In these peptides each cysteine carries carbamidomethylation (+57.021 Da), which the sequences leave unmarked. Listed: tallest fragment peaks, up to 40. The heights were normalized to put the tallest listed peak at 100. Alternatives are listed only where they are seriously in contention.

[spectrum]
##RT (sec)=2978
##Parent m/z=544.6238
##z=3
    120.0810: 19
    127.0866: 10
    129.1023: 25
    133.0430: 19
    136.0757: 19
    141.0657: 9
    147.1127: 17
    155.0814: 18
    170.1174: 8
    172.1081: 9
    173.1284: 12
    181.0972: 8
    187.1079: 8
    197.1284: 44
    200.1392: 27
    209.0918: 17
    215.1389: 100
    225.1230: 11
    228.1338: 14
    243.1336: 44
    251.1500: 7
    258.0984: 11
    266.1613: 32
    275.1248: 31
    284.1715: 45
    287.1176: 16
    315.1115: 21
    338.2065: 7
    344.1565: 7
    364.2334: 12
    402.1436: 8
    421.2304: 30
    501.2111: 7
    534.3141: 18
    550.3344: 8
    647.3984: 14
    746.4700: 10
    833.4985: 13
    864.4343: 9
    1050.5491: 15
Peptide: ELLEPGCSVLLHHK
Confidence in the match: 99%
Modifications: only the fixed ones; Theoretical neutral mass: 1630.8501 Da; Mass error: -0.3 ppm; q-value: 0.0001; Taxon: Saccharomyces cerevisiae; Residues the ladder does not order: E1-L2, L3-P5, G6-C7
Interpreted peaks: internal PG-CO at 127.0866, y1-H2O+ at 129.1023, Imm-C(cam) at 133.0430, y1+ at 147.1127, internal PG at 155.0814, internal SV at 187.1079, a2+ at 215.1389, b2-H2O+ at 225.1230, b2+ at 243.1336, internal LH at 251.1500, y2-H2O+ at 266.1613, internal HH at 275.1248, y2+ at 284.1715, internal PGC at 315.1115, b3-H2O+ at 338.2065, internal LLH at 364.2334, internal PGCS at 402.1436, y3+ at 421.2304, internal PGCSV at 501.2111, y4+ at 534.3141, y5+ at 647.3984, y6+ at 746.4700, y7+ at 833.4985, y9+ at 1050.5491

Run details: The sample comes from Saccharomyces cerevisiae. The sample: medium: YPD. The digestion used trypsin. Spectra were acquired on Q Exactive HF.